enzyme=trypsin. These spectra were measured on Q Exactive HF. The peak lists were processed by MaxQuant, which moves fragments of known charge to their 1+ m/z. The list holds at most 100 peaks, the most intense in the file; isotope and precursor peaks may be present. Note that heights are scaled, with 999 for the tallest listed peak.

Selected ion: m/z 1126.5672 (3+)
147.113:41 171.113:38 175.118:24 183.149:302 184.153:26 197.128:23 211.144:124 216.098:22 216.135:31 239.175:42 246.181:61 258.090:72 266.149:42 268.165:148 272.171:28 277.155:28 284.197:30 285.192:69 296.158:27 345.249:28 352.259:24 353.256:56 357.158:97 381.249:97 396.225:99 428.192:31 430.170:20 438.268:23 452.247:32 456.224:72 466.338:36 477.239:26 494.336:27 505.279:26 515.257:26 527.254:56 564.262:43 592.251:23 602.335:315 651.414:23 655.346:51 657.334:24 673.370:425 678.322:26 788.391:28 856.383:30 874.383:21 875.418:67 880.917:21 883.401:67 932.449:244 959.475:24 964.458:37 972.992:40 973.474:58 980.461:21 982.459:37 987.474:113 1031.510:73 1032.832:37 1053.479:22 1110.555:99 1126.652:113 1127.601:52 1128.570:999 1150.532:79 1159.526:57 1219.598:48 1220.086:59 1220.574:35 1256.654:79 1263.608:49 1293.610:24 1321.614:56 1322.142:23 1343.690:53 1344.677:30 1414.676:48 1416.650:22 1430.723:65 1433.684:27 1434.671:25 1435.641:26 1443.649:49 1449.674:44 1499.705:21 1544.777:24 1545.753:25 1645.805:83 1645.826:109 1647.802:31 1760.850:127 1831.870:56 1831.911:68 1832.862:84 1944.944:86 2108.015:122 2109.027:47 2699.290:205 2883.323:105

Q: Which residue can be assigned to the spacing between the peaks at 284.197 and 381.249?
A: Peak-to-peak difference 97.052; matches proline (P), residue mass 97.053.

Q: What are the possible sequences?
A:
#1 LGLPIGQGGFGC(+57.02)IYLADTNSSKPVGSDAPC(+57.02)VVK	0.99

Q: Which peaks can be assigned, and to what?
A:
147.11: y1
171.11: b2
183.15: LP-28 internal
184.15: LP-28 internal iso1
197.13: PV internal
211.14: LP internal
216.10: TN internal
216.14: SK internal
246.18: y2
258.09: PC(+57.02) internal
268.17: GLP internal
277.16: IY internal
284.20: b3
345.25: y3
353.26: a4
357.16: PC(+57.02)V internal
381.25: b4
396.23: PIGQ internal
428.19: APC(+57.02)V internal
456.22: PC(+57.02)VV internal
466.34: a5
494.34: b5
505.28: y4
602.34: y5
673.37: y6
788.39: y7
875.42: y8
880.92: y17^2+
932.45: y9
964.46: y19-17^2+
972.99: y19^2+
1031.51: y10
1110.56: y11-18
1128.57: y11
1219.60: y23^2+
1256.65: y12
1321.61: y25^2+
1343.69: y13
1344.68: b27-17^2+
1430.72: y14
1433.68: y28-18^2+
1544.78: y15
1645.83: y16
1760.85: y17
1831.87: y18
1832.86: y18 iso1
1944.94: y19
2108.02: y20
2109.03: y20 iso1
2699.29: y26

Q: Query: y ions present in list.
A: y1, y2, y3, y4, y5, y6, y7, y8, y9, y10, y11, y12, y13, y14, y15, y16, y17, y18, y19, y20, y23, y25 and y26.